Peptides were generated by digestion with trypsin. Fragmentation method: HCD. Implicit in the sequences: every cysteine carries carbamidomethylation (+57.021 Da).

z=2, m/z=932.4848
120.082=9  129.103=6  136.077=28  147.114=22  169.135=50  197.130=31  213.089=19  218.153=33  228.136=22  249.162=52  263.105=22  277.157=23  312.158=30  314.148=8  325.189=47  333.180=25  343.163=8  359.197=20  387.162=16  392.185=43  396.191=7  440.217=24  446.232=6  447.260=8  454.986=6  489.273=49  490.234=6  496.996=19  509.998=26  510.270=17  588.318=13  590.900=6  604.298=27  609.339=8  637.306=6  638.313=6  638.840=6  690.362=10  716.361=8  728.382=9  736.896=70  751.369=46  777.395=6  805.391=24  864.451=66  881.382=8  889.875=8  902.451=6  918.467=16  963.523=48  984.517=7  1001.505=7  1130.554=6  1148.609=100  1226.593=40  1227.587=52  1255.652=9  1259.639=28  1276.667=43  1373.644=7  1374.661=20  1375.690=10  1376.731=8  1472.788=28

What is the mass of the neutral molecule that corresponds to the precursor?
1862.955 Da, found by subtracting 1.00728 from the m/z and multiplying the difference by 2.

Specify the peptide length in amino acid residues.
It has 17 residues.

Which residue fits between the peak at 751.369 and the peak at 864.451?
With a residue mass of 113.084, leucine or isoleucine (L/I) matches the gap of 113.082.

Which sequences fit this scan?
- LYDPVQGQVLFDGVDAK: near certain

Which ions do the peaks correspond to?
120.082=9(imm F)  129.103=6(y1-H2O)  136.077=28(imm Y)  147.114=22(y1)  169.135=50(internal PV-CO)  197.130=31(internal PV)  213.089=19(internal DP)  218.153=33(y2)  228.136=22(internal VQ)  249.162=52(a2)  263.105=22(internal FD)  277.157=23(b2)  312.158=30(internal DPV)  314.148=8(internal QGQ)  325.189=47(internal PVQ)  333.180=25(y3)  343.163=8(internal GVDA)  359.197=20(none)  387.162=16(none)  392.185=43(b3)  396.191=7(none)  440.217=24(internal DPVQ)  446.232=6(none)  447.260=8(none)  454.986=6(none)  489.273=49(y5)  490.234=6(none)  496.996=19(none)  509.998=26(none)  510.270=17(internal PVQGQ)  588.318=13(none)  590.900=6(none)  604.298=27(y6)  609.339=8(internal PVQGQV)  637.306=6(none)  638.313=6(none)  638.840=6(y12 2+)  690.362=10(none)  716.361=8(b6)  728.382=9(y14-NH3 2+)  736.896=70(y14 2+)  751.369=46(y7)  777.395=6(none)  805.391=24(none)  864.451=66(y8)  881.382=8(none)  889.875=8(none)  902.451=6(none)  918.467=16(none)  963.523=48(y9)  984.517=7(none)  1001.505=7(none)  1130.554=6(none)  1148.609=100(y11)  1226.593=40(none)  1227.587=52(none)  1255.652=9(none)  1259.639=28(y12-NH3)  1276.667=43(y12)  1373.644=7(none)  1374.661=20(none)  1375.690=10(b12)  1376.731=8(none)  1472.788=28(y14)

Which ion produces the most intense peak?
You are looking at y11 at m/z 1148.609, which corresponds to the last 11 residues (GQVLFDGVDAK), charge 1+.

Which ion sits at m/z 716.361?
Ion: b6. m/z: 716.361. Corresponds to the first 6 residues (LYDPVQ), charge 1+.